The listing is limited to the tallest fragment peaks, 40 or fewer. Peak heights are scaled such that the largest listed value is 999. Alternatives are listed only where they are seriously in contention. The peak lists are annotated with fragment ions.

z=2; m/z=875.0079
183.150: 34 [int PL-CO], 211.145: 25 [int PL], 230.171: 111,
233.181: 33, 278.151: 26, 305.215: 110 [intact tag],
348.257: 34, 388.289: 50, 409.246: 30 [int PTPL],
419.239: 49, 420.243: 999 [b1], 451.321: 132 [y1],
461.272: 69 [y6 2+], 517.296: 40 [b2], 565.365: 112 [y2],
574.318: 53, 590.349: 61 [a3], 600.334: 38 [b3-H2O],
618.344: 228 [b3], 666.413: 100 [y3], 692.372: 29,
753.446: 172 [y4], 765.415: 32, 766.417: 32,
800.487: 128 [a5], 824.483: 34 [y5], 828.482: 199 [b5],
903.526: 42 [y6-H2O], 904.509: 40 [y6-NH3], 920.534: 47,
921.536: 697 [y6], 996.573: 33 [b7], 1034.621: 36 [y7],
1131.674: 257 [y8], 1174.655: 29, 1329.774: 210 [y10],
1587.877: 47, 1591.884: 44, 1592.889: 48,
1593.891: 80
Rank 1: (+304.21)-DPTPLPASTNK(+304.21) - very strong, 99%
PTMs: a TMTpro tag on the N-terminus and a TMTpro tag on K11
Elemental formula: C65[13C]14H131N15[15N]4O24
Backbone bonds with an ion: 10 of 10
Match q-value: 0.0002
Source protein: Cardiac-enriched FHL2-interacting protein (CEFIP, D3Z1D3)
Position in protein: 837-847
Measured neutral mass: 1748.001 Da
Stretches of unproven order: none

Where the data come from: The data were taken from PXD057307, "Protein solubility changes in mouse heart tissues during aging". Organism: Mus musculus. Recorded for this sample: material: heart tissue; fraction: 31. Peptides were generated by digestion with trypsin. The peptide ions were fragmented by HCD; the mass spectrometer was Q Exactive HF.